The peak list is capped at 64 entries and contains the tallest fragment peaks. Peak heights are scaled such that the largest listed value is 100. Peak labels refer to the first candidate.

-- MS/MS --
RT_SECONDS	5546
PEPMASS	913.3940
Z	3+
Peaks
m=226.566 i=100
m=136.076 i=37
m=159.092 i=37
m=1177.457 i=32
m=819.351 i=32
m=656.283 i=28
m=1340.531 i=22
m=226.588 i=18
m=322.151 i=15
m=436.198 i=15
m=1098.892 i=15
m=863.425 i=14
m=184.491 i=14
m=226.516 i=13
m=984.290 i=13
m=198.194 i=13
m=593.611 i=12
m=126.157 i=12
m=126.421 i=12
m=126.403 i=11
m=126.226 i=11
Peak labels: 436.198 [y3 +TC[+57.0215]R], 656.283 [y5 +GY], 819.351 [y6 +Y], 1177.457 [y9 +DNE], 1340.531 [y10 +Y], 136.076 [imm(Y)], 159.092 [imm(W)]
Potential peptides:
  VMNGNFVTVYSWYDNEYGYTC[+57.0215]R - uncertain

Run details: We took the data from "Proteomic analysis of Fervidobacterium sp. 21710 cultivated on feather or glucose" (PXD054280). The sample: organism: Fervidobacterium sp; strain: DSM 21710; genome: CP126500. Proteins were proteolysed with trypsin. What were the spectra measured on? Orbitrap Exploris 480.